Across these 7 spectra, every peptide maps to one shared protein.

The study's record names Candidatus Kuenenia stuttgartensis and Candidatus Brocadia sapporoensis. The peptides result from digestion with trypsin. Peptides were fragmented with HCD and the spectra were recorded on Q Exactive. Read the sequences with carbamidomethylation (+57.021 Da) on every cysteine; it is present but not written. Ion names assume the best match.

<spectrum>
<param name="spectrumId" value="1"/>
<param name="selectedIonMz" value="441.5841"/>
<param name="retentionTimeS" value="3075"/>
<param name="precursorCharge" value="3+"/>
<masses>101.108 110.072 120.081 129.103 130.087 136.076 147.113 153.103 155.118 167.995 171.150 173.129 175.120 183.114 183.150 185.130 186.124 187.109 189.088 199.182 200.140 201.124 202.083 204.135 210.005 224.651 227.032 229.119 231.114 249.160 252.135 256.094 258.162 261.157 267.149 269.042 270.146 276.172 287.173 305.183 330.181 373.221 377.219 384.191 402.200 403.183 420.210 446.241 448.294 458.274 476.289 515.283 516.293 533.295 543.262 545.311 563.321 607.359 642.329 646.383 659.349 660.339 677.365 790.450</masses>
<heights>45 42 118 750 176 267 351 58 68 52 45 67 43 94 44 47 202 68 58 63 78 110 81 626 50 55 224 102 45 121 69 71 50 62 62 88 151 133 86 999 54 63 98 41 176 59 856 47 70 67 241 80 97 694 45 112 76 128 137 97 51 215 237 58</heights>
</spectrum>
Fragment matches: 101.108 (a1); 120.081 (imm F); 129.103 (y1-H2O); 130.087 (y1-NH3); 147.113 (y1); 173.129 (int. TV-CO); 183.114 (int. TV-H2O); 186.124 (y2-H2O); 187.109 (y2-NH3); 201.124 (int. TV); 202.083 (int. SN); 204.135 (y2); 229.119 (int. ID); 258.162 (b2-H2O); 267.149 (y5++); 276.172 (b2); 287.173 (y3-H2O); 305.183 (y3); 330.181 (b6-H2O++); 377.219 (b3); 402.200 (y4-H2O); 403.183 (y4-NH3); 420.210 (y4); 448.294 (a4); 458.274 (b4-H2O); 476.289 (b4); 515.283 (y5-H2O); 533.295 (y5); 545.311 (b5-H2O); 563.321 (b5); 646.383 (y6); 659.349 (b6-H2O); 660.339 (b6-NH3); 677.365 (b6); 790.450 (b7)
Top candidate: KFTVSNIIDTGK
Posterior probability: 99%
Next best: none close

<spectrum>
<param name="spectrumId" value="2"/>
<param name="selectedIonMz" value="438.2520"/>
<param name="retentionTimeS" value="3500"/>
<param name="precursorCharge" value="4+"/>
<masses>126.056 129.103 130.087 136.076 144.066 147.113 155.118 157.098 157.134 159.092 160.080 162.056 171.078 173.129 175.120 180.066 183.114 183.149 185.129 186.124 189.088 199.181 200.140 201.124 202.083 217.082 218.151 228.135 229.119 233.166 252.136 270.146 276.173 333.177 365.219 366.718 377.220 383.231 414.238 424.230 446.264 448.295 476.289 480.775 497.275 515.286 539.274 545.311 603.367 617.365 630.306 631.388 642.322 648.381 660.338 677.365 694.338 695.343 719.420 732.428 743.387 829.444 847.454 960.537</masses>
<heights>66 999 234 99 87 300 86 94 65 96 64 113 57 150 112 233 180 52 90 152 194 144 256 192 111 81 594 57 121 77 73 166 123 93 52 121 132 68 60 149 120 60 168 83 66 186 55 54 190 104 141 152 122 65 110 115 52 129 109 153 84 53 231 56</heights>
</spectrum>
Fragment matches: 129.103 (y1-H2O); 130.087 (y1-NH3); 147.113 (y1); 200.140 (y2-H2O); 201.124 (y2-NH3); 218.151 (y2); 276.173 (b2); 333.177 (y3); 366.718 (y7++); 377.220 (b3); 414.238 (int. VSNI); 424.230 (y8++); 446.264 (y4); 448.295 (a4); 476.289 (b4); 480.775 (y9++); 545.311 (b5-H2O); 660.338 (b6-NH3); 677.365 (b6); 732.428 (y7); 829.444 (y8-H2O); 847.454 (y8); 960.537 (y9)
Top candidate: KFTVSNIIDTGKIDAK
Posterior probability: 99%
Next best: none close

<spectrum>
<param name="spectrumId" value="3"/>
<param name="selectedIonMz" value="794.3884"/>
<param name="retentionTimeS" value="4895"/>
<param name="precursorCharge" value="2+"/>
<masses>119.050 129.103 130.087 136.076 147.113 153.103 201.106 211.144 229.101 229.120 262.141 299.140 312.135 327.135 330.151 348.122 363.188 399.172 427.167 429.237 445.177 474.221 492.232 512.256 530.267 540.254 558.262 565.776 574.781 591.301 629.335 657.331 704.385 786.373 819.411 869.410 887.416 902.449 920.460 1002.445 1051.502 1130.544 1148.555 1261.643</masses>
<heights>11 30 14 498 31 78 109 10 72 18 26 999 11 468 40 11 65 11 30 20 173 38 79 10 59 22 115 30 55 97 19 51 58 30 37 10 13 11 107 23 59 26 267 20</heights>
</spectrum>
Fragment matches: 129.103 (y1-H2O); 130.087 (y1-NH3); 136.076 (imm Y); 147.113 (y1); 201.106 (int. PM-CO); 211.144 (int. IP); 229.101 (int. PM); 229.120 (int. DI); 262.141 (y2); 299.140 (a2); 327.135 (b2); 330.151 (int. PMT); 348.122 (int. MTD); 363.188 (y3); 429.237 (int. TDIV); 445.177 (int. PMTD); 474.221 (y4-H2O); 492.232 (y4); 558.262 (int. PMTDI); 565.776 (y10-H2O++); 574.781 (y10++); 591.301 (y5); 657.331 (int. PMTDIV); 704.385 (y6); 819.411 (y7); 902.449 (y8-H2O); 920.460 (y8); 1051.502 (y9); 1130.544 (y10-H2O); 1148.555 (y10); 1261.643 (y11)
Top candidate: YYIPMTDIVETDK
Posterior probability: 99%
Next best: none close

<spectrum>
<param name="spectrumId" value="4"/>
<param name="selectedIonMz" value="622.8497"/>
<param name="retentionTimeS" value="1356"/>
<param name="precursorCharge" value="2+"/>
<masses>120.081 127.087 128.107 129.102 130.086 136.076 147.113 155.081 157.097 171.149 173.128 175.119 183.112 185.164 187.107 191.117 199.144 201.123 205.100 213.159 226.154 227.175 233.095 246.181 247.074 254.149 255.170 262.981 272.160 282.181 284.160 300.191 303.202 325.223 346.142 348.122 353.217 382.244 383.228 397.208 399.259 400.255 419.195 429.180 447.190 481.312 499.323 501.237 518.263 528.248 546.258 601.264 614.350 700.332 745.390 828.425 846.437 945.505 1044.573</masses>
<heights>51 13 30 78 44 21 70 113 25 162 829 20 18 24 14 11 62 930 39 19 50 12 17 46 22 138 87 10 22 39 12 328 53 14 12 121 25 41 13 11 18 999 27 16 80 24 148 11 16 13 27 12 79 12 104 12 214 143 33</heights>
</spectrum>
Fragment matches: 127.087 (int. PG-CO); 129.102 (y1-H2O); 130.086 (y1-NH3); 147.113 (y1); 155.081 (int. PG); 157.097 (int. GV); 171.149 (int. VV-CO); 173.128 (a2); 183.112 (b2-H2O); 185.164 (int. LV-CO); 199.144 (int. VV); 201.123 (b2); 205.100 (int. TM-CO); 213.159 (int. LV); 233.095 (int. TM); 246.181 (y2); 247.074 (int. MD); 254.149 (int. VPG); 282.181 (b3-H2O); 300.191 (b3); 303.202 (y3); 346.142 (int. MDV); 348.122 (int. TMD); 353.217 (int. VPGV); 382.244 (y4-H2O); 383.228 (y4-NH3); 399.259 (b4); 400.255 (y4); 447.190 (int. VTMD); 499.323 (y5); 614.350 (y6); 745.390 (y7); 828.425 (y8-H2O); 846.437 (y8); 945.505 (y9); 1044.573 (y10)
Top candidate: SLVVTMDVPGVK
Posterior probability: 99%
Next best: none close

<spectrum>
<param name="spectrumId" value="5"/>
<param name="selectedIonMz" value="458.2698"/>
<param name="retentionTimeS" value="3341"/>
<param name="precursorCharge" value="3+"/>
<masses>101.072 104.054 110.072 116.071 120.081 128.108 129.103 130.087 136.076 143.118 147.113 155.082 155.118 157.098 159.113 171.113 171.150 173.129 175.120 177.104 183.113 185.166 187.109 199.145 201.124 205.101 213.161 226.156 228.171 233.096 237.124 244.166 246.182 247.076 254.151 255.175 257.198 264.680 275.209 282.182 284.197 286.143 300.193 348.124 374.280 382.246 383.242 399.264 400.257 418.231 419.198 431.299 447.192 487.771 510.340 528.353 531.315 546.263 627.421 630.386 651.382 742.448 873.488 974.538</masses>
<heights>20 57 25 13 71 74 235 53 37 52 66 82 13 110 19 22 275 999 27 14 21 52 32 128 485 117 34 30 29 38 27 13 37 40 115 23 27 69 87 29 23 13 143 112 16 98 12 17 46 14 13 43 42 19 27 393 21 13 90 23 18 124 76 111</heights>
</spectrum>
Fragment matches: 104.054 (imm M); 129.103 (y1-H2O); 130.087 (y1-NH3); 147.113 (y1); 155.082 (int. PG); 157.098 (int. GV); 171.150 (int. VV-CO); 173.129 (a2); 183.113 (b2-H2O); 185.166 (int. LV-CO); 199.145 (int. VV); 201.124 (b2); 205.101 (int. TM-CO); 213.161 (int. LV); 228.171 (int. VK); 233.096 (int. TM); 247.076 (int. MD); 254.151 (int. VPG); 257.198 (y2-H2O); 264.680 (y5++); 275.209 (y2); 282.182 (b3-H2O); 300.193 (b3); 348.124 (int. TMD); 374.280 (y3); 382.246 (int. PGVK); 399.264 (b4); 431.299 (y4); 447.192 (int. VTMD); 487.771 (y9++); 528.353 (y5); 627.421 (y6); 742.448 (y7); 873.488 (y8); 974.538 (y9)
Top candidate: SLVVTMDVPGVKK
Posterior probability: 99%
Next best: none close

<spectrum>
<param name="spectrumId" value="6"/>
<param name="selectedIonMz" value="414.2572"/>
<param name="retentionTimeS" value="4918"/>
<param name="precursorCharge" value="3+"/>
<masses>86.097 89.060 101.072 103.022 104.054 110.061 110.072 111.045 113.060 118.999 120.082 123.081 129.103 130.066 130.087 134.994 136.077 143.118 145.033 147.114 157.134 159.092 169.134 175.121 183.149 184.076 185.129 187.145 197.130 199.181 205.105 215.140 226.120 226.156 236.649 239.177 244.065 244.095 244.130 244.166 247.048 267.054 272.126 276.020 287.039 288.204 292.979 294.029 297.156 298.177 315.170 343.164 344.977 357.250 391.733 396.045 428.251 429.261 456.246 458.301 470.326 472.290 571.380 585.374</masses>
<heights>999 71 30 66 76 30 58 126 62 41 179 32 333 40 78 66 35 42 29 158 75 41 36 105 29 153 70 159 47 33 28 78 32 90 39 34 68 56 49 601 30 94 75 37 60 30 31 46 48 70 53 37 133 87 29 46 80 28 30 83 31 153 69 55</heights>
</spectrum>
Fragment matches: 86.097 (imm L/I); 129.103 (y1-H2O); 130.087 (y1-NH3); 147.114 (y1); 157.134 (a2); 185.129 (b2); 226.156 (y2-H2O); 244.095 (int. ADG); 244.166 (y2); 272.126 (int. DGV); 343.164 (int. ADGV); 357.250 (y3); 428.251 (a5); 456.246 (b5); 458.301 (y4); 571.380 (y5)
Top candidate: LADGVLTLTLPK
Posterior probability: 99%
Next best: none close

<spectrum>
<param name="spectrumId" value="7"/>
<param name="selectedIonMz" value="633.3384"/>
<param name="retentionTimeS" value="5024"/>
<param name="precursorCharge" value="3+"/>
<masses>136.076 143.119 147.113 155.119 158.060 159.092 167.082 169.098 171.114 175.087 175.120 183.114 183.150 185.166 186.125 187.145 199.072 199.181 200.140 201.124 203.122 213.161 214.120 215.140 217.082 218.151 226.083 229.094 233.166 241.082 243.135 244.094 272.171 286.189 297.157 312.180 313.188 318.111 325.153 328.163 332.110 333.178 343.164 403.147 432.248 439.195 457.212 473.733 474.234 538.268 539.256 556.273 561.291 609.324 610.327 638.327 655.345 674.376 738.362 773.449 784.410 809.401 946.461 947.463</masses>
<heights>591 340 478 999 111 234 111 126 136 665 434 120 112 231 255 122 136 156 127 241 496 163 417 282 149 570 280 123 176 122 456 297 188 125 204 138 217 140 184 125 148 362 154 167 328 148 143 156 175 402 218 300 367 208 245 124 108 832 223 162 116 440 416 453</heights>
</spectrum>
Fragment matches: 147.113 (y1); 200.140 (y2-H2O); 201.124 (y2-NH3); 218.151 (y2); 226.083 (b2-H2O); 244.094 (b2); 313.188 (int. VNV); 325.153 (b3-H2O); 328.163 (int. NVN); 333.178 (y3); 343.164 (b3); 432.248 (y4); 439.195 (b4-H2O); 457.212 (b4); 538.268 (b5-H2O); 556.273 (b5); 561.291 (y5); 655.345 (b6); 674.376 (y6); 773.449 (y7)
Top candidate: ENVNVVLENNVLEVDAK
Posterior probability: 99%
Next best: none close

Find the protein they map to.
SHSP domain-containing protein (KsCSTR_24870, Q1Q418, Kuenenia stuttgartiensis).

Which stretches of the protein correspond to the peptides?
YYIPMTDIVETDK (31-43), SLVVTMDVPGVK (44-55), SLVVTMDVPGVKK (44-56), ENVNVVLENNVLEVDAK (57-73), KFTVSNIIDTGK (97-108), KFTVSNIIDTGKIDAK (97-112), LADGVLTLTLPK (113-124).

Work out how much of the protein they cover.
Coverage: 71 of 136 residues, 52%.